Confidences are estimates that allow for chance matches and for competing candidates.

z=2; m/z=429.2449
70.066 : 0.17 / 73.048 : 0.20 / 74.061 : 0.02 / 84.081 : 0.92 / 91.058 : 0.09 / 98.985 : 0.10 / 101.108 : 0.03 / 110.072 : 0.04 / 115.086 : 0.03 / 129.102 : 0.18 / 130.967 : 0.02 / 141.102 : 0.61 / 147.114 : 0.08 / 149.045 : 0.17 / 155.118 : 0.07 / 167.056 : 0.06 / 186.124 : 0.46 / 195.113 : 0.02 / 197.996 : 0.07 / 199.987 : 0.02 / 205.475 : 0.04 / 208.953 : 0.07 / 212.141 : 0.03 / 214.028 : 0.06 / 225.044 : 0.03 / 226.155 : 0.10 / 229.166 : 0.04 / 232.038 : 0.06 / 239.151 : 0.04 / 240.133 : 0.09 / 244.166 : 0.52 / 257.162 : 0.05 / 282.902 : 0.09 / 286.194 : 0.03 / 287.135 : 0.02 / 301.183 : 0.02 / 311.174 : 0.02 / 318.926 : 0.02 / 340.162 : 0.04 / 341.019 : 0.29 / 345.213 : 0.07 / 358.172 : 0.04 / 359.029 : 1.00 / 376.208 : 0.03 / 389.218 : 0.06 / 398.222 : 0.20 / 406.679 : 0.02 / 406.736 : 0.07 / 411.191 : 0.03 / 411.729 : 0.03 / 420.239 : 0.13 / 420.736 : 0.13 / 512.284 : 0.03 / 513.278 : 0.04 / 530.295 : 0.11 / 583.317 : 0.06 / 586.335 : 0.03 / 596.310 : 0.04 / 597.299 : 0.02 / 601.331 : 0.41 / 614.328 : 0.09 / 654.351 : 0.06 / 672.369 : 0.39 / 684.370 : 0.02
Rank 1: [+57.0215]-KAAGGATPK
Probability: 50%
Also possible: K[+57.0215]AAGGATPK (prob. 35%)
Protein: Histone H1.2 (H1-2, P16403); Protein positions: 140-148; Taxon: Homo sapiens; Observed mass: 856.475 Da
Annotated peaks, assuming the first:
70.066 : 0.17 = immonium P / 73.048 : 0.20 = ? / 74.061 : 0.02 = immonium T / 84.081 : 0.92 = immonium K-NH3 / 91.058 : 0.09 = ? / 98.985 : 0.10 = ? / 101.108 : 0.03 = immonium K / 110.072 : 0.04 = ? / 115.086 : 0.03 = ? / 129.102 : 0.18 = y1-H2O / 130.967 : 0.02 = ? / 141.102 : 0.61 = ? / 147.114 : 0.08 = y1 / 149.045 : 0.17 = ? / 155.118 : 0.07 = ? / 167.056 : 0.06 = ? / 186.124 : 0.46 = b1 / 195.113 : 0.02 = ? / 197.996 : 0.07 = ? / 199.987 : 0.02 = ? / 205.475 : 0.04 = ? / 208.953 : 0.07 = ? / 212.141 : 0.03 = ? / 214.028 : 0.06 = ? / 225.044 : 0.03 = ? / 226.155 : 0.10 = y2-H2O / 229.166 : 0.04 = a2 / 232.038 : 0.06 = ? / 239.151 : 0.04 = b2-H2O / 240.133 : 0.09 = b2-NH3 / 244.166 : 0.52 = y2 / 257.162 : 0.05 = b2 / 282.902 : 0.09 = ? / 286.194 : 0.03 = ? / 287.135 : 0.02 = int GGAT / 301.183 : 0.02 = ? / 311.174 : 0.02 = b3-NH3 / 318.926 : 0.02 = ? / 340.162 : 0.04 = ? / 341.019 : 0.29 = ? / 345.213 : 0.07 = y3 / 358.172 : 0.04 = ? / 359.029 : 1.00 = ? / 376.208 : 0.03 = ? / 389.218 : 0.06 = ? / 398.222 : 0.20 = ? / 406.679 : 0.02 = ? / 406.736 : 0.07 = ? / 411.191 : 0.03 = ? / 411.729 : 0.03 = ? / 420.239 : 0.13 = precursor-H2O 2+ / 420.736 : 0.13 = precursor-NH3 2+ / 512.284 : 0.03 = y6-H2O / 513.278 : 0.04 = b6 / 530.295 : 0.11 = y6 / 583.317 : 0.06 = y7-H2O / 586.335 : 0.03 = a7 / 596.310 : 0.04 = b7-H2O / 597.299 : 0.02 = b7-NH3 / 601.331 : 0.41 = y7 / 614.328 : 0.09 = b7 / 654.351 : 0.06 = ? / 672.369 : 0.39 = y8 / 684.370 : 0.02 = ?

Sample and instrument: The sample was obtained from Homo sapiens. Sample details: material: cells; extract: anti-Flag immunoprecipitation. Proteolytic enzyme: trypsin. Tandem mass spectra were obtained on Q Exactive HF by means of HCD fragmentation.